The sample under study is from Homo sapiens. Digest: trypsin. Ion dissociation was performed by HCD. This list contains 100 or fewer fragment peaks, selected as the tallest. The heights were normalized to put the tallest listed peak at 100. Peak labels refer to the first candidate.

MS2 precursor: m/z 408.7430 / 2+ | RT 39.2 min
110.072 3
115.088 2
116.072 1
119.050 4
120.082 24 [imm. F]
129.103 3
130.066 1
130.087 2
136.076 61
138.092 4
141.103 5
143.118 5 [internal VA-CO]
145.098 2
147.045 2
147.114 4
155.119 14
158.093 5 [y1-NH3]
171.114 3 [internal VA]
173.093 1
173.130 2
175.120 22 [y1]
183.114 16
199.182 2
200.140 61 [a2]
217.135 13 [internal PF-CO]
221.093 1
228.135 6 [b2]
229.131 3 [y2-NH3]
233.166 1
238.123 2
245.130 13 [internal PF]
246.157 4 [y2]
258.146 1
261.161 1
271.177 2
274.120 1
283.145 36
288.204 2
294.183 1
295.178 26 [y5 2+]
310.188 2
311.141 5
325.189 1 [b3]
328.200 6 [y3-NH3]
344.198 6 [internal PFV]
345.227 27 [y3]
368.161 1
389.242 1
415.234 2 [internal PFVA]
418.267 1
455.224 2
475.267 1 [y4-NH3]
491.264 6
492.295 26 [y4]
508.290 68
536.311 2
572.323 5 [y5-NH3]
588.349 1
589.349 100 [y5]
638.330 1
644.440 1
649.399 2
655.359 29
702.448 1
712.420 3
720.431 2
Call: NLPFVAR
Confidence: almost certain, 98%
Close rivals: none
PTMs: none
Calculated monoisotopic mass: 815.4654 Da
Precursor error: +7.4 ppm
Cleavages seen: 5 of 6
Protein: Tuberin (TSC2, P49815)
Location: 1707-1713
Neutral mass: 815.471 Da
Order not shown by the fragments: N1-L2